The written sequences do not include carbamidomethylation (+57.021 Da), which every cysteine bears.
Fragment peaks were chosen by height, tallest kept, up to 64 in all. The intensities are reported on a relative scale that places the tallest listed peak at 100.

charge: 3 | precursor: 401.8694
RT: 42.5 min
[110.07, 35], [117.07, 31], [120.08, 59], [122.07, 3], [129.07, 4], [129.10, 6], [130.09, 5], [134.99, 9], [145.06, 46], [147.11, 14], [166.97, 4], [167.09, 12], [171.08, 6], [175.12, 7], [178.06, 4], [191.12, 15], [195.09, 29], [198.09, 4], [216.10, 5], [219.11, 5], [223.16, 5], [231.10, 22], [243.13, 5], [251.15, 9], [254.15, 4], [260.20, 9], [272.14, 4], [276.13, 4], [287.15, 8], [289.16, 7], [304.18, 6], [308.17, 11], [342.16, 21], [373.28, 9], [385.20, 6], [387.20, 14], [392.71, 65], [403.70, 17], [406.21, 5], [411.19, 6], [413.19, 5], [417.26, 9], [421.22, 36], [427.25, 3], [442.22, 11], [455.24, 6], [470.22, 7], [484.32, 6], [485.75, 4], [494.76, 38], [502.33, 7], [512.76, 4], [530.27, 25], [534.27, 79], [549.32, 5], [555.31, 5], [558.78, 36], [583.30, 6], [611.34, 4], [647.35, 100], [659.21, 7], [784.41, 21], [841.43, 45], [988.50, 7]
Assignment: SGAFGHLFRPD
Confidence: 99%
Not ruled out: none
Chemical formula: C55H78N16O15; Calculated mass: 1202.5833 Da; Bond coverage: 9 of 10; From protein: Tubulin beta-3 chain (TUBB3, Q13509); Location: 78-88; Protein's organism: Homo sapiens; Observed mass: 1202.586 Da
Ions assigned: 110.07 -> imm H, 117.07 -> a2, 120.08 -> imm F, 129.07 -> int(GA), 145.06 -> b2, 167.09 -> int(GH-CO), 191.12 -> int(AF-CO), 195.09 -> int(GH), 198.09 -> b3-H2O, 216.10 -> b3, 219.11 -> int(AF), 223.16 -> int(HL-CO), 231.10 -> y2, 251.15 -> int(HL), 276.13 -> int(GAF), 304.18 -> int(FR), 308.17 -> int(GHL), 342.16 -> int(FGH), 387.20 -> y3, 392.71 -> y6++, 413.19 -> int(AFGH), 417.26 -> int(LFR), 421.22 -> y7++, 455.24 -> int(FGHL), 485.75 -> y8-H2O++, 494.76 -> y8++, 530.27 -> y9++, 534.27 -> y4, 558.78 -> y10++, 647.35 -> y5, 784.41 -> y6, 841.43 -> y7, 988.50 -> y8

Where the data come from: Sample species: Homo sapiens. Fragmentation method: HCD.